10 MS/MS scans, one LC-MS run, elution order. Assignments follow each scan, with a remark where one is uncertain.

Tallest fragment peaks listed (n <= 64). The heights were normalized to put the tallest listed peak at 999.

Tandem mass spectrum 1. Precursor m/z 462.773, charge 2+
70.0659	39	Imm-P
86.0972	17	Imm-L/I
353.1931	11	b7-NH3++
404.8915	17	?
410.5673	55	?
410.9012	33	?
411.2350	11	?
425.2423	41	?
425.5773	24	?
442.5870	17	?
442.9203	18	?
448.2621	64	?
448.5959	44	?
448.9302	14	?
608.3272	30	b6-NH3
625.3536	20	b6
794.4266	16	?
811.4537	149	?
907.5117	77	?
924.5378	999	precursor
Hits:
* RSRPAGPAL (60%)
* something unlisted (40%)

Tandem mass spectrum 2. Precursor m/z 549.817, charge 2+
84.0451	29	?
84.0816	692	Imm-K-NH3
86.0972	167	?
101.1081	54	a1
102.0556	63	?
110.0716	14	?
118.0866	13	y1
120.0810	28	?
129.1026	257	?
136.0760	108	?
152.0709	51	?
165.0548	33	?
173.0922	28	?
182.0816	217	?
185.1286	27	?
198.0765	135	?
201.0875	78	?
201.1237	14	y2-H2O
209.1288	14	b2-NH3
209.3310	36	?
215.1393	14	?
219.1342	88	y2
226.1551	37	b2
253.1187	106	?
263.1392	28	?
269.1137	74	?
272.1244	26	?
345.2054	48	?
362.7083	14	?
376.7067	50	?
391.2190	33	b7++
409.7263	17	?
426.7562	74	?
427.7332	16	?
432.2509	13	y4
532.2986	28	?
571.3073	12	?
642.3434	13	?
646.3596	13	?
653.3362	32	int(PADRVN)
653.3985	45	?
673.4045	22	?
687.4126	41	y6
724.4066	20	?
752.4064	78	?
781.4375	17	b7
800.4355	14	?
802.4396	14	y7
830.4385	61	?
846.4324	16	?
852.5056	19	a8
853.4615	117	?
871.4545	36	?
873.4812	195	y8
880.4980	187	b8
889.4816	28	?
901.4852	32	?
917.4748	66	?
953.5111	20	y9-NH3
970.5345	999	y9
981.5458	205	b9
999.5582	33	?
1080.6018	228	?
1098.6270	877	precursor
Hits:
* KPADRVNVTV (99%)
Cleavages seen: 8 of 9

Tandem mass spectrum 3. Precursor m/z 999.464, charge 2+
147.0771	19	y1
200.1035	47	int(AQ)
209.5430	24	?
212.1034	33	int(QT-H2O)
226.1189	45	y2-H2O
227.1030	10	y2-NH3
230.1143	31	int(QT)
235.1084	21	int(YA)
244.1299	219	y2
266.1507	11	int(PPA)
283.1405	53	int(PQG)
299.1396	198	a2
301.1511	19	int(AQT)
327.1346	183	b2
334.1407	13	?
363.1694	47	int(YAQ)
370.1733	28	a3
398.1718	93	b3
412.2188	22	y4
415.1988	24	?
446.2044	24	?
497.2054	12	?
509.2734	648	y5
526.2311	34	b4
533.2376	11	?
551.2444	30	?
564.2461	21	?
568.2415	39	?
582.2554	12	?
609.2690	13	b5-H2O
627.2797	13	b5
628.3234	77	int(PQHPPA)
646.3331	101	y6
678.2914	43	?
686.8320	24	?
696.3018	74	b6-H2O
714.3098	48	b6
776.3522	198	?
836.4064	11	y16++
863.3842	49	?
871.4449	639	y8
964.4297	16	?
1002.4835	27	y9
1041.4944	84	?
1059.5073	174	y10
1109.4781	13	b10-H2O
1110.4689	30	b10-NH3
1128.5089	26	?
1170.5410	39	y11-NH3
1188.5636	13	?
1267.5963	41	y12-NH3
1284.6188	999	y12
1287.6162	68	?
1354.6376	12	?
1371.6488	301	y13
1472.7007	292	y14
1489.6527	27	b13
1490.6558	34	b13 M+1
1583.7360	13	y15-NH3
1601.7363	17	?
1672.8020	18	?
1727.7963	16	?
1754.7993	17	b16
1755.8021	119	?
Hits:
* YYAQTSPQGMPQHPPAPQ (99%)
Cleavages seen: 13 of 17
Organism: Homo sapiens

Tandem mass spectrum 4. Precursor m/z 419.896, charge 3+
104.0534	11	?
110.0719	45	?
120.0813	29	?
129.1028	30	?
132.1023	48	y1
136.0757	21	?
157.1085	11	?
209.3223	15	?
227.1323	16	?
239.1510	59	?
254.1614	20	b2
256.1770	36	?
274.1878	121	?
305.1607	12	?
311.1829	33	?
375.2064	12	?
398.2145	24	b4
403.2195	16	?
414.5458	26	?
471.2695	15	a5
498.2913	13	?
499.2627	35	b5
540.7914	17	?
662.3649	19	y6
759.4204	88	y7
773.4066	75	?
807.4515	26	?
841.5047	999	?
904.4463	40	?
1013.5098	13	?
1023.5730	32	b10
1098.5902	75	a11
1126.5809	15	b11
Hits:
* RPSGTPARLSCL (90%)
Cleavages seen: 6 of 11
Organism: Homo sapiens

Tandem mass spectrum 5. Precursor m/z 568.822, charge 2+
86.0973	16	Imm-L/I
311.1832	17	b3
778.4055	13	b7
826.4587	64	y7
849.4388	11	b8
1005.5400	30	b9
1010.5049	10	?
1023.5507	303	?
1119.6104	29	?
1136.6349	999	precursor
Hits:
* GPRPSPWARL (90%)
Cleavages seen: 4 of 9
Organism: Homo sapiens

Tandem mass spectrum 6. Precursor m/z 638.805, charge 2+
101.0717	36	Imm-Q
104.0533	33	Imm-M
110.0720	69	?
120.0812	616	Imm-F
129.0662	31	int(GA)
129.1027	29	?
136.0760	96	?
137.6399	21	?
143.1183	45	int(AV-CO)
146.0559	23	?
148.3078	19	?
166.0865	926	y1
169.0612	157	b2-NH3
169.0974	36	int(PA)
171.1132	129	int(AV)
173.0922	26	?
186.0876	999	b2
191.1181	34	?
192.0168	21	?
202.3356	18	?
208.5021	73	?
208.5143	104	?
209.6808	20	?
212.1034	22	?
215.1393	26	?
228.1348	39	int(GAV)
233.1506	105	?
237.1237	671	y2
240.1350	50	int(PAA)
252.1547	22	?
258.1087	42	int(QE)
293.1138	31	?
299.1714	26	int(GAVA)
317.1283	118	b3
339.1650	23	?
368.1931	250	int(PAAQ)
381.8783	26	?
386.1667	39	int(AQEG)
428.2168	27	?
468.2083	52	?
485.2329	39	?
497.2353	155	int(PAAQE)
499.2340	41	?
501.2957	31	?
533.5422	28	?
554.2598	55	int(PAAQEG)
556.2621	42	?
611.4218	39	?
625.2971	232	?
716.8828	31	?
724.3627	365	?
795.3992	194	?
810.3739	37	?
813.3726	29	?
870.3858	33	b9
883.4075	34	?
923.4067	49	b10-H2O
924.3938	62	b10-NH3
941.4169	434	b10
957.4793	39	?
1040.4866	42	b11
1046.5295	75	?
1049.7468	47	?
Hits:
* GQMPAAQEGAVAF (99%)
Cleavages seen: 6 of 12
Organism: Homo sapiens

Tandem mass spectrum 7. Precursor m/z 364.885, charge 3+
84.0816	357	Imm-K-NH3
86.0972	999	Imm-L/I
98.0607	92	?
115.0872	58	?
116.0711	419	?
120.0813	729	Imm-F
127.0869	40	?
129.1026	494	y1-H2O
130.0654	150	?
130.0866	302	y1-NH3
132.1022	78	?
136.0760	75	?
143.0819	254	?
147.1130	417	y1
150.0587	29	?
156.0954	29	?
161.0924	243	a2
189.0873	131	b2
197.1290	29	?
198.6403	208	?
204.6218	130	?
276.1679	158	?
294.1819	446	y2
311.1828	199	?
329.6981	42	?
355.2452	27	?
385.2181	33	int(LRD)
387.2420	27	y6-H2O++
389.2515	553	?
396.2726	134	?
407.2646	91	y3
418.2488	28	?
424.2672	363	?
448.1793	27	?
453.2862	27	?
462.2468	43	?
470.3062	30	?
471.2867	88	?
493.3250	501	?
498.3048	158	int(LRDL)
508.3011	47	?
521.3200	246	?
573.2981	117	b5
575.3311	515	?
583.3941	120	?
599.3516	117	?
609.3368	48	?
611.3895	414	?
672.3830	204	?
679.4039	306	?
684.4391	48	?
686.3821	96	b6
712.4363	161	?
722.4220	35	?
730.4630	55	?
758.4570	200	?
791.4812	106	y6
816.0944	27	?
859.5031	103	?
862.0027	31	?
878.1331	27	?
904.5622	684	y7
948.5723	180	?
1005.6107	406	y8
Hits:
* STLRDLIFK (99%)
Cleavages seen: 7 of 8
Organism: Homo sapiens
Probable second peptide in the scan: GPRLPWTRL, 3+, precursor 365.89. Ions: 132.1022 y1 | 311.1828 b3 | 389.2515 y3 | 424.2672 b4 | 521.3200 b5 | 575.3311 y4 | 672.3830 y5

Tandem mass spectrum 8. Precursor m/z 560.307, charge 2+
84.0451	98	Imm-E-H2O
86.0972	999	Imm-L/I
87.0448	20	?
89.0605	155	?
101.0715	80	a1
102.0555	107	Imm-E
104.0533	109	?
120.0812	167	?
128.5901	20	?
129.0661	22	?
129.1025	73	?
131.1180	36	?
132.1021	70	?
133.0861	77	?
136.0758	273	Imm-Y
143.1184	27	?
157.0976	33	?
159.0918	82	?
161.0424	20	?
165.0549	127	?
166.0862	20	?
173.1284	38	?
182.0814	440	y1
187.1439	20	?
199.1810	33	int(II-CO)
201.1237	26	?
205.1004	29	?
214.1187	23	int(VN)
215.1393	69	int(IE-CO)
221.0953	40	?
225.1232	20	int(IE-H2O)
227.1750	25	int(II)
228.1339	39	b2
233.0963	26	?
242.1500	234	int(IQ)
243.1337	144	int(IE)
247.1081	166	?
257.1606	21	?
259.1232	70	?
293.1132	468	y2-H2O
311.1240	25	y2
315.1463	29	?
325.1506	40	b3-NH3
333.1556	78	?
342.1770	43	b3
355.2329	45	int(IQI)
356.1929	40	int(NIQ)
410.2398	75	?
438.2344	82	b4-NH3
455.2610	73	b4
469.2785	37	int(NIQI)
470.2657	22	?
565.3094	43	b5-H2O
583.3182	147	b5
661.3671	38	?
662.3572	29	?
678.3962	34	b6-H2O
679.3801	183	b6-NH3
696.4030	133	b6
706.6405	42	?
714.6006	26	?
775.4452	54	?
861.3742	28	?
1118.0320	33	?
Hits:
* QVNIQIIEY (99%)
Cleavages seen: 7 of 8
Organism: Homo sapiens

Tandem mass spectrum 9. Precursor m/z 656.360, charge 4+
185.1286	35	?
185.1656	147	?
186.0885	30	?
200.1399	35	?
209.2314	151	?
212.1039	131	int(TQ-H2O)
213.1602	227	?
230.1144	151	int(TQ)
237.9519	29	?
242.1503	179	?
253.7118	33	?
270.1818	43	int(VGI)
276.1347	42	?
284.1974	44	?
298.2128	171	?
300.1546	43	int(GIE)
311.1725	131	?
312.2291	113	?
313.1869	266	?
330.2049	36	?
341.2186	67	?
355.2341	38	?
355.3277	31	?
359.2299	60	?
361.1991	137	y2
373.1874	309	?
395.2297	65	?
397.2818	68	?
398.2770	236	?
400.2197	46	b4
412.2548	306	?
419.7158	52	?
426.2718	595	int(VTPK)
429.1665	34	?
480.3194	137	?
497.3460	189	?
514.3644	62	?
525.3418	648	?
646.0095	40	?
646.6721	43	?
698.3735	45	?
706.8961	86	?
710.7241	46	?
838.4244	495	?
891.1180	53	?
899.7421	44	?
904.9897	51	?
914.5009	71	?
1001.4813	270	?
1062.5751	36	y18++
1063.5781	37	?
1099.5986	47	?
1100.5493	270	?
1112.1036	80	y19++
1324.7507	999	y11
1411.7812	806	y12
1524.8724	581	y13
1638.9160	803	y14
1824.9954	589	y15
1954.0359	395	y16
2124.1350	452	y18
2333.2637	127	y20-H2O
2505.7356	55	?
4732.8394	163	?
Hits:
* VATQVGIEWNLSPVGRVTPKEWR (90%)
Cleavages seen: 9 of 22
Organism: Homo sapiens

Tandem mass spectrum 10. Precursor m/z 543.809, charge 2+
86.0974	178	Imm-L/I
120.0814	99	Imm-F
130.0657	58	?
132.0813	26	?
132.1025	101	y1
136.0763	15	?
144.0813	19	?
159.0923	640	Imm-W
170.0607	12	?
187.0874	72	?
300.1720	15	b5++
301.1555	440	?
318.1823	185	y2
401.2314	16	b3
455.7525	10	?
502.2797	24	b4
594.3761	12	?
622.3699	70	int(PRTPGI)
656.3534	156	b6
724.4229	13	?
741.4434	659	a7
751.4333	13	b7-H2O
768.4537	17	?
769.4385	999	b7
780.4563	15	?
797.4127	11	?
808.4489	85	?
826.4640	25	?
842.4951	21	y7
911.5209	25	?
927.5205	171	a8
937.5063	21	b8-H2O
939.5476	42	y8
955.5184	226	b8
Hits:
* FPRTPGIWL (99%)
Cleavages seen: 8 of 8
Organism: Homo sapiens

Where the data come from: This one is from Homo sapiens. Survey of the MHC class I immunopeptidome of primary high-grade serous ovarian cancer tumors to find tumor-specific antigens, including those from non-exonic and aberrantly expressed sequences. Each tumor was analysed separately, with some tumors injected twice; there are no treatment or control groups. Sample details: material: ovarian tumor tissue; clinical group: high-grade serous ovarian carcinoma; extract: MHC class I immunoprecipitated peptides (W6/32). Which protease was used? None; the peptides were measured undigested. The peptides were measured on Q Exactive HF.